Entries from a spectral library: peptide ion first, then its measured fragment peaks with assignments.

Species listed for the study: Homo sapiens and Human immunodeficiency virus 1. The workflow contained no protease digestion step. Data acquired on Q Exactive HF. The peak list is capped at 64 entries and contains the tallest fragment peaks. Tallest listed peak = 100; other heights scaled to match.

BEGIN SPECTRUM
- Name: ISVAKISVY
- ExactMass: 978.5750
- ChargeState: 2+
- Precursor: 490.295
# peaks
69.070 → 4
72.081 → 24 <imm(V)>
84.081 → 8 <imm(K-NH3)>
86.097 → 56 <imm(L/I)>
99.092 → 2
104.071 → 3
110.071 → 2
115.087 → 2
120.081 → 6
129.101 → 3
129.101 → 9
129.102 → 32
129.103 → 13
129.103 → 7
129.103 → 2
136.076 → 6 <imm(Y)>
139.123 → 15
159.113 → 2
165.055 → 7
166.086 → 3
171.149 → 2
173.129 → 14 <a2>
182.081 → 15 <y1>
183.113 → 2 <b2-H2O>
187.108 → 2
199.180 → 2
201.123 → 14 <b2>
207.098 → 2
226.155 → 100
256.165 → 12
258.145 → 2 <SVA internal>
263.139 → 2 <y2-H2O>
265.155 → 7
282.181 → 5 <b3-H2O>
286.140 → 5
297.229 → 3
299.208 → 2 <VAK internal>
307.213 → 7
325.223 → 73
343.234 → 3 <a4>
351.203 → 1
371.229 → 4 <b4>
375.235 → 2
393.249 → 11
399.271 → 4
403.234 → 2
412.292 → 3 <VAKI internal>
428.287 → 2 <KISV internal>
448.255 → 2
455.334 → 2
462.271 → 2
472.292 → 4
481.313 → 2 <b5-H2O>
499.324 → 8 <b5>
561.339 → 2
581.293 → 6
598.392 → 4
609.361 → 3 <y5>
667.413 → 2
680.397 → 6 <y6>
685.424 → 2
694.377 → 3
779.465 → 4 <y7>
866.497 → 3 <y8>
END SPECTRUM
ID confidence: 0.99

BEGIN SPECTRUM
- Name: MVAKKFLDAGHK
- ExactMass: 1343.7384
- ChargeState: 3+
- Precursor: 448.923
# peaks
104.053 → 48 <imm(M)>
110.071 → 15 <imm(H)>
120.081 → 9 <imm(F)>
129.102 → 89 <y1-H2O>
130.086 → 9 <y1-NH3>
143.118 → 3
147.113 → 10 <y1>
156.077 → 6
158.100 → 34
195.088 → 3 <GH internal>
200.140 → 19 <AK internal>
201.134 → 3
203.121 → 100 <a2>
231.116 → 19 <b2>
235.108 → 12
257.198 → 5 <KK internal>
266.125 → 4 <AGH internal>
266.161 → 5 <y2-H2O>
284.136 → 3
284.172 → 5 <y2>
328.235 → 4 <AKK internal>
341.194 → 4 <y3>
381.152 → 4 <DAGH internal>
394.220 → 7 <y4-H2O>
412.230 → 23 <y4>
475.303 → 5 <AKKF internal>
509.247 → 7 <y5-H2O>
527.258 → 18 <y5>
588.387 → 8
618.300 → 4
622.331 → 5 <y6-H2O>
640.342 → 14 <y6>
641.305 → 4
687.456 → 3
703.414 → 8
769.399 → 14 <y7-H2O>
787.410 → 34 <y7>
790.501 → 4
802.482 → 3
896.553 → 3
897.494 → 17 <y8-H2O>
915.505 → 39 <y8>
940.535 → 6
968.531 → 11
986.542 → 9 <b9-H2O>
1025.590 → 8 <y9-H2O>
1039.606 → 5
1043.601 → 17 <y9>
1053.654 → 3
1067.602 → 7
1085.612 → 5
1096.627 → 26 <y10-H2O>
1114.637 → 57 <y10>
1170.646 → 7 <a11>
1195.694 → 22 <y11-H2O>
1198.641 → 4 <b11>
1213.705 → 42 <y11>
1216.652 → 13
1223.689 → 3
1261.705 → 4
1279.725 → 3
1296.743 → 3
1326.735 → 18
1344.738 → 22 <precursor>
END SPECTRUM
ID confidence: 0.90